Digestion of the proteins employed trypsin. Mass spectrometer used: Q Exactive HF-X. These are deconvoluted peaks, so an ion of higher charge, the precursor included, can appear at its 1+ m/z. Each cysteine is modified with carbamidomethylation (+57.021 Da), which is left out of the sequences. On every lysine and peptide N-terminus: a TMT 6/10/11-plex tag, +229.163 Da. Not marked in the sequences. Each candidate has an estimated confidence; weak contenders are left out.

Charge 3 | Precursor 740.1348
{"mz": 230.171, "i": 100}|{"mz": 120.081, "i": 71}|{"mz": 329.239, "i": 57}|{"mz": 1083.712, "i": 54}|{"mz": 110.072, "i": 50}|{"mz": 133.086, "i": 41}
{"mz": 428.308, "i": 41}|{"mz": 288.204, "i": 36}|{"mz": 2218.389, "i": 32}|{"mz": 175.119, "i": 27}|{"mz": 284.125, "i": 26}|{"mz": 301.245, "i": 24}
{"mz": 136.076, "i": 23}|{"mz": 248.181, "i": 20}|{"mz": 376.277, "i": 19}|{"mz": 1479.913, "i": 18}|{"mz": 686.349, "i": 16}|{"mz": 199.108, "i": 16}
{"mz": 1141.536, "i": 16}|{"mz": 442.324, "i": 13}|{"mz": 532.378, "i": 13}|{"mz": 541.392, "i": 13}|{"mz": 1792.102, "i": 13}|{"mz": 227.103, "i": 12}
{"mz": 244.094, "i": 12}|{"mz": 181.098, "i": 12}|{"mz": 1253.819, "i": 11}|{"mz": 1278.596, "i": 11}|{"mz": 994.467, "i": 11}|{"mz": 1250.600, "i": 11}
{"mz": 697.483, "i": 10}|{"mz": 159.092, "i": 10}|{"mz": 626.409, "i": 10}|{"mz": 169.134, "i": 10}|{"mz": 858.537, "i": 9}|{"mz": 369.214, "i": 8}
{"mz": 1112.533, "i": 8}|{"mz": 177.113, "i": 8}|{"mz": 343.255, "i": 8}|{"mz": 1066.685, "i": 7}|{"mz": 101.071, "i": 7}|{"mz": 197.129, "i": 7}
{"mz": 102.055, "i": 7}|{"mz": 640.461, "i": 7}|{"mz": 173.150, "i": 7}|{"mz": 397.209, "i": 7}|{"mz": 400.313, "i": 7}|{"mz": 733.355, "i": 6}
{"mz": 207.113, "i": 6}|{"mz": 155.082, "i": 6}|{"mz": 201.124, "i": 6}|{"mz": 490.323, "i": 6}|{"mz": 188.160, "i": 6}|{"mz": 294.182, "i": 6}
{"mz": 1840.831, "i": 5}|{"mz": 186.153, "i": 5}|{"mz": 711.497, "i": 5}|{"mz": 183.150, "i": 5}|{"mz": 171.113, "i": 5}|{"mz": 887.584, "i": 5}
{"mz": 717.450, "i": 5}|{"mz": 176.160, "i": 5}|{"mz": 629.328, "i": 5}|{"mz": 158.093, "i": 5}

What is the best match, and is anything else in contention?
VVPTLPEGLPVLLEKR
Conf.: 0.99
Other candidates: none

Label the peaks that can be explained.
102.055 = immonium E, 158.093 = y(1)-NH3, 175.119 = y(1), 230.171 = whole tag, 284.125 = internal PEG, 301.245 = a(1), 329.239 = b(1), 397.209 = internal LPEG, 400.313 = a(2), 428.308 = b(2), 532.378 = y(2), 626.409 = b(4), 887.584 = y(5), 1066.685 = y(7)-NH3, 1083.712 = y(7), 1253.819 = y(9), 1479.913 = y(11), 2218.389 = precursor

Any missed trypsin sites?
Missed cleavages: 1; C-terminal to K15.